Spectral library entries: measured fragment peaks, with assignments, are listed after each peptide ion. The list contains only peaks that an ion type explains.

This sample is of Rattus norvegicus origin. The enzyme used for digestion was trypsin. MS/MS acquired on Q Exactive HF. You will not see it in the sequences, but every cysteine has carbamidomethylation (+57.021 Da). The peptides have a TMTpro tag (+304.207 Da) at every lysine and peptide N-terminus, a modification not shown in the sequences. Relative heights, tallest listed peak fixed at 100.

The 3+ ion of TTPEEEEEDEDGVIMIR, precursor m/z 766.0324
158.092 | 3 y1-NH3+
175.119 | 35 y1+
199.108 | 6 int TP
217.082 | 4 int ED-CO
217.137 | 6 int IM-CO
227.066 | 7 int ED-H2O
227.102 | 14 int PE
231.097 | 6 int EE-CO
241.082 | 25 int EE-H2O
245.077 | 14 int ED
245.132 | 5 int IM
259.092 | 28 int EE
271.176 | 7 y2-NH3+
288.203 | 16 y2+
302.098 | 2 int EDG
305.214 | 4 cleaved tag
338.134 | 4 int PEE-H2O
356.109 | 9 int EED-H2O
356.145 | 16 int PEE
360.104 | 3 int DED
370.124 | 7 int EEE-H2O
374.119 | 3 int EED
388.135 | 4 int EEE
402.216 | 5 y3-NH3+
406.262 | 21 b1+
417.124 | 3 int DEDG
419.243 | 41 y3+
479.315 | 6 a2+
485.188 | 7 int PEEE
489.299 | 20 b2-H2O+
507.310 | 100 b2+
515.301 | 2 y4-NH3+
532.327 | 52 y4+
586.352 | 5 b3-H2O+
614.230 | 3 int PEEEE
631.396 | 10 y5+
688.417 | 85 y6+
705.410 | 11 a4+
715.394 | 2 b4-H2O+
733.405 | 89 b4+
786.417 | 2 y7-NH3+
803.444 | 54 y7+
834.452 | 10 a5+
844.437 | 8 b5-H2O+
862.447 | 84 b5+
914.475 | 12 y8-H2O+
932.486 | 40 y8+
963.495 | 7 a6+
973.479 | 7 b6-H2O+
991.490 | 54 b6+
1029.501 | 6 y9-H2O+
1047.513 | 58 y9+
1092.537 | 4 a7+
1102.522 | 5 b7-H2O+
1120.532 | 28 b7+
1158.545 | 12 y10-H2O+
1176.556 | 38 y10+
1231.563 | 3 b8-H2O+
1249.576 | 14 b8+
1287.589 | 7 y11-H2O+
1305.598 | 19 y11+
1364.600 | 6 b9+
1416.627 | 4 y12-H2O+
1434.640 | 6 y12+
1647.683 | 2 b12-H2O+
1665.693 | 5 b12+
Confidence: 99%

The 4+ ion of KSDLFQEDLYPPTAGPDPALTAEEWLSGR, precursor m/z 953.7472
120.081 | 3 immonium F
136.076 | 9 immonium Y
141.102 | 2 int PA-CO
155.081 | 1 int GP
159.092 | 1 immonium W
169.097 | 4 int PA
175.119 | 2 y1+
195.113 | 1 int PP
213.087 | 3 int PD
232.140 | 2 y2+
270.108 | 3 int GPD
278.151 | 3 int PPT-H2O
282.181 | 2 int PAL
296.161 | 5 int PPT
305.214 | 2 cleaved tag
319.172 | 4 y3+
327.166 | 1 int PTAG
367.198 | 5 int PPTA
381.178 | 1 int PDPA
424.219 | 5 int PPTAG
432.255 | 2 y4+
539.246 | 1 int PTAGPD
618.336 | 5 y5+
737.517 | 2 b1+
747.379 | 5 y6+
876.429 | 2 y7+
877.425 | 4 y17-NH3++
939.576 | 9 b3+
1048.506 | 22 y9+
1052.660 | 8 b4+
1143.582 | 1 y10-H2O+
1161.589 | 9 y10+
1171.731 | 2 a5+
1199.728 | 11 b5+
1232.626 | 5 y11+
1299.792 | 2 a6+
1311.668 | 3 y12-H2O+
1327.787 | 10 b6+
1329.680 | 37 y12+
1444.709 | 2 y13+
1456.830 | 9 b7+
1554.842 | 2 b8-NH3+
1571.856 | 100 b8+
1656.950 | 9 a9+
1667.928 | 2 b9-NH3+
1684.940 | 73 b9+
1848.004 | 47 b10+
1945.060 | 2 b11+
Confidence: 99%